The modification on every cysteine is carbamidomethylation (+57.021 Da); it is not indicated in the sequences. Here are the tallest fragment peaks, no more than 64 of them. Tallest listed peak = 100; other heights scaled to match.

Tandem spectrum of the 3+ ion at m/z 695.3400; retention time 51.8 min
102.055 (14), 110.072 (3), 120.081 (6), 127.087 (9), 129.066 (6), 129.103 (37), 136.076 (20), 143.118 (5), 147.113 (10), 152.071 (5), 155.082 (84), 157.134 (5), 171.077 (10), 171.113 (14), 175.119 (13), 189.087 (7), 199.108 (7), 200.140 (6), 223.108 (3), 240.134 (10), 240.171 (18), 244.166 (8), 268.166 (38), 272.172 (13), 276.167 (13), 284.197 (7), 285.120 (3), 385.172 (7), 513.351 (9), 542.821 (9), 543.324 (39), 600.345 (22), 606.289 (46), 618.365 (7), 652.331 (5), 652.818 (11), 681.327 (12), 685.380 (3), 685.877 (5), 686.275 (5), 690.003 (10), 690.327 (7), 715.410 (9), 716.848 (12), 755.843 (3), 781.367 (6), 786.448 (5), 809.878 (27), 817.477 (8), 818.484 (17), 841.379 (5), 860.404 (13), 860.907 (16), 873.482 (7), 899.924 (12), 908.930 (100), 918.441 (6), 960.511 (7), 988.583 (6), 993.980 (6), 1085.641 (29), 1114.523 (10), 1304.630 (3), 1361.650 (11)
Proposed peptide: PGIPTGEAGPSCSSASDKLPR
Reliability: 99%
Molecular formula: C86H142N26O32S; Monoisotopic mass: 2083.0004 Da; Error: -1.1 ppm; Intensity explained: 62%; Protein match: Protein phosphatase 1G (PPM1G, O15355); Organism: Homo sapiens
What each peak is: {"908.930": "y18 2+", "155.082": "b2", "606.289": "y18 3+", "268.166": "b3", "809.878": "y16 2+", "240.171": "a3", "860.907": "y17 2+ iso1", "171.113": "int. GI", "102.055": "Imm-E", "272.172": "y2", "860.404": "y17 2+", "175.119": "y1", "681.327": "y13 2+", "716.848": "y14 2+", "899.924": "y18-H2O 2+", "652.818": "y12 2+", "1361.650": "y13", "127.087": "a2", "715.410": "y6", "513.351": "y4", "873.482": "y8", "960.511": "y9", "199.108": "int. PT", "385.172": "int. PTGE", "781.367": "y15 2+", "993.980": "y20 2+", "129.066": "int. AG", "786.448": "y7", "841.379": "b18-H2O 2+", "143.118": "int. GI-CO", "652.331": "b7", "1304.630": "y12"}

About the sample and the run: The sample originates from Homo sapiens. Recorded for this sample: strain: K562; material: cytoplasmic fraction; extract: total protein; method: nanoLC-MS/MS Q Exactive Plus, data-dependent. How were the ions fragmented? By HCD.